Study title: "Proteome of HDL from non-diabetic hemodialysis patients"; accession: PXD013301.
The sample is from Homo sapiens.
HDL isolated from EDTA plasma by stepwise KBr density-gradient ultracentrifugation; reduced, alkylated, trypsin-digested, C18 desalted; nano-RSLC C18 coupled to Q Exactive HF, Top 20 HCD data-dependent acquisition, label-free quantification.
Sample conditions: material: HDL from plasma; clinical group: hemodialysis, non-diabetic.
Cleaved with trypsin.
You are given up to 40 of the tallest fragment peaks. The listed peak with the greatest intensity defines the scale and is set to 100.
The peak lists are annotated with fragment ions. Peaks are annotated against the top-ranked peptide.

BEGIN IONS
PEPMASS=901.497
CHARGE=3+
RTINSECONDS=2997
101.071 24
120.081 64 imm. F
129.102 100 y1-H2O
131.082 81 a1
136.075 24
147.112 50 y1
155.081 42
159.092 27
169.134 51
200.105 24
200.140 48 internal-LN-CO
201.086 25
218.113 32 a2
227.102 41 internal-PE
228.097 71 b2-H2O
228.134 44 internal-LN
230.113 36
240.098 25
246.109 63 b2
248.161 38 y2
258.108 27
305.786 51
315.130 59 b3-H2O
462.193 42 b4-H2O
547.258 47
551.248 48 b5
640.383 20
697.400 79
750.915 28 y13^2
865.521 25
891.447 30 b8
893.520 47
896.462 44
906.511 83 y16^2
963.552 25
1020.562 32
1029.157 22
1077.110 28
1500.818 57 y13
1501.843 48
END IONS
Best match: [Carbamidomethyl]-TSSFALNLPTLPEVKFPEVDVLTK (40%)
Precursor neutral mass: 2701.469 Da